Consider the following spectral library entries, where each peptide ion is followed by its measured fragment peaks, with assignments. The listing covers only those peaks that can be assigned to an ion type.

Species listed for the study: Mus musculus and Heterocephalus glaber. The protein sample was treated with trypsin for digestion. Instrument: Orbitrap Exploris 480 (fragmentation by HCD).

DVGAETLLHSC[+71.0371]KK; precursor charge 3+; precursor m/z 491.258
x=110.072 y=2 (H immonium)
x=129.066 y=8 (GA internal)
x=129.102 y=7 (y1-H2O+)
x=130.087 y=3 (y1-NH3+)
x=147.113 y=5 (y1+)
x=187.108 y=100 (a2+)
x=187.143 y=2 (TL-CO internal)
x=213.087 y=3 (ET-H2O internal)
x=215.103 y=13 (b2+)
x=215.140 y=2 (TL internal)
x=231.098 y=2 (ET internal)
x=258.109 y=4 (GAE internal)
x=262.086 y=1 (SC[+71.0371] internal)
x=272.125 y=4 (b3+)
x=275.208 y=3 (y2+)
x=303.147 y=2 (C[+71.0371]K internal)
x=337.177 y=2 (y5++)
x=359.158 y=7 (GAET internal)
x=393.720 y=2 (y6++)
x=449.257 y=5 (y3+)
x=500.785 y=8 (y8++)
x=527.239 y=3 (HSC[+71.0371]K internal)
x=536.286 y=15 (y4+)
x=556.299 y=5 (y9-H2O++)
x=565.302 y=10 (y9++)
x=600.823 y=5 (y10++)
x=620.330 y=6 (y11-H2O++)
x=629.336 y=47 (y11++)
x=655.338 y=3 (y5-H2O+)
x=673.347 y=22 (y5+)
x=768.415 y=2 (y6-H2O+)
x=786.429 y=19 (y6+)
x=899.514 y=12 (y7+)
x=1000.564 y=9 (y8+)
x=1129.602 y=3 (y9+)
How sure: 90%